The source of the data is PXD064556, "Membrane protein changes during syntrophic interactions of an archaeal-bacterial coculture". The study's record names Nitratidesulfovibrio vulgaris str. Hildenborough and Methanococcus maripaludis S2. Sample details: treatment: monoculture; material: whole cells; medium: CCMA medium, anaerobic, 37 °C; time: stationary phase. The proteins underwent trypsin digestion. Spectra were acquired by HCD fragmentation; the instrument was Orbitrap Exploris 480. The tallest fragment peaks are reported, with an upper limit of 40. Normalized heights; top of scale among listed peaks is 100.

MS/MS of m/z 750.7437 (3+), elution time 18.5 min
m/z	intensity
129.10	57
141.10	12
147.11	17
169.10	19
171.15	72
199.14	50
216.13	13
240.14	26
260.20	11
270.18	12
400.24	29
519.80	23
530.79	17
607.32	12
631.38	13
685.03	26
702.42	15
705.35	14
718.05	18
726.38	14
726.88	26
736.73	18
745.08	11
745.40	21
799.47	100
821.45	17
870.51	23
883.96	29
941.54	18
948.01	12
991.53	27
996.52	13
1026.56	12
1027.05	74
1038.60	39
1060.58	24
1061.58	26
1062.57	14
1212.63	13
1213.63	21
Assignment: VVASKFDTVDKPAAPAAATQLK, carrying a sodium ion in place of a proton (+21.982 Da) at an undetermined site [low, 40%]
Observed mass: 2249.209 Da
Fragment matches:
  799.47 y8
  171.15 a2
  129.10 y1-H2O
  199.14 b2
  1038.60 y11
  400.24 y8 2+
  240.14 int. PAA
  519.80 y11 2+
  870.51 y9
  169.10 int. PA
  941.54 y10
  147.11 y1
  702.42 y7
  726.38 b14 2+
  1212.63 b11
  216.13 int. SK
  631.38 y6
  270.18 b3
  141.10 int. PA-CO
  260.20 y2
  745.08 prec-NH3 3+